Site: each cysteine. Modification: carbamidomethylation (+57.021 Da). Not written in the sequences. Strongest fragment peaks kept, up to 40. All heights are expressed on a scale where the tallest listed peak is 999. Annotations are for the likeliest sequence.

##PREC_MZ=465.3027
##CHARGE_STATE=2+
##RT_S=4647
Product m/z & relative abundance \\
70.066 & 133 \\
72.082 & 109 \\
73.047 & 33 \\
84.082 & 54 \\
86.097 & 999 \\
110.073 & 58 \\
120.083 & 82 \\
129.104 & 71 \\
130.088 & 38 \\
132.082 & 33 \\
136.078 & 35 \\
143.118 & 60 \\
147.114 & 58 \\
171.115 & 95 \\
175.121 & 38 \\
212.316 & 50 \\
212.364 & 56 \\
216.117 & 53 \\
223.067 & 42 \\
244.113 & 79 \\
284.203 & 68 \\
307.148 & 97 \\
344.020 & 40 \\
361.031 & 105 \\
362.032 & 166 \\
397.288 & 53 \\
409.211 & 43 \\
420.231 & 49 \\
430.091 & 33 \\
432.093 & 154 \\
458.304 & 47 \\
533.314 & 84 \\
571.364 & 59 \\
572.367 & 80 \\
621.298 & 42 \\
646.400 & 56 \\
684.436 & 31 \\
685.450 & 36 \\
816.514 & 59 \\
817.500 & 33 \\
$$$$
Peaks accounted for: 84.08: imm(K-NH3) | 86.10: imm(L/I) | 129.10: y(1)-H2O | 130.09: y(1)-NH3 | 143.12: a(2) | 147.11: y(1) | 171.12: b(2) | 284.20: b(3) | 307.15: y(2) | 397.29: b(4) | 420.23: y(3) | 533.31: y(4) | 646.40: y(5) | 816.51: y(7)
ID: IGLLLICK, 0.99
Modifications: only the fixed ones | Formula: C43H80N10O10S | Calculated mass: 928.5780 Da | Precursor error: +13.8 ppm | Backbone bonds with an ion: 7 of 7 | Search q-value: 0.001 | Protein match: Coagulation factor V (F5, P12259) | Protein positions: 520-527 | Organism: Homo sapiens | Order not fixed by the main ion series: none

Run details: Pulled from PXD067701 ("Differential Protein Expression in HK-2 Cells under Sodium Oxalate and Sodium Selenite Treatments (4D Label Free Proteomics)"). The biological material was derived from Homo sapiens. Conditions of this sample: strain: HK-2; material: cells; treatment: sodium oxalate. Digestion protease: trypsin. Note that the data were acquired on Q Exactive with HCD fragmentation.